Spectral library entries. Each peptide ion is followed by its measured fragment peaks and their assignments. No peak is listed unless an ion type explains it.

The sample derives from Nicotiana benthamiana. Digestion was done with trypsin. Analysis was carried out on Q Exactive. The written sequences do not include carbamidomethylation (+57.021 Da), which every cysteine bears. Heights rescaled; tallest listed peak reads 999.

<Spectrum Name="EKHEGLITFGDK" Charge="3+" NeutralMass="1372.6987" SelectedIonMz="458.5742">
<mz_values>102.055 110.072 120.081 129.102 130.086 143.118 147.113 171.113 187.071 187.144 197.129 199.181 215.139 221.128 227.175 240.134 244.129 249.099 249.122 258.144 262.139 267.108 282.132 301.152 319.161 320.124 324.130 338.674 377.193 437.211 466.229 549.265 563.253 567.277 581.266 666.353 676.341 680.361 694.350 789.420 807.430</mz_values>
<intensity_values>183 268 450 729 315 127 507 59 27 149 65 77 178 331 25 136 53 25 154 65 189 129 124 24 730 64 56 105 67 104 631 55 102 999 27 30 389 195 212 59 28</intensity_values>
<annotation>"a1" "H immonium" "F immonium" "y1-H2O" "y1-NH3" "int. GL-CO" "y1" "int. GL" "int. EG" "int. IT-CO" "int. IT-H2O" "int. LI-CO" "int. IT" "int. TF-CO" "int. LI" "b2-H2O" "y2-H2O" "int. HE-H2O" "int. TF" "b2" "y2" "int. HE" "b5-H2O++" "y3-H2O" "y3" "int. FGD" "int. HEG" "b6-H2O++" "b3-H2O" "int. HEGL" "y4" "y5-H2O" "b5-H2O" "y5" "b5" "a6" "b6-H2O" "y6" "b6" "b7-H2O" "b7"</annotation>
</Spectrum>
Match probability: 99%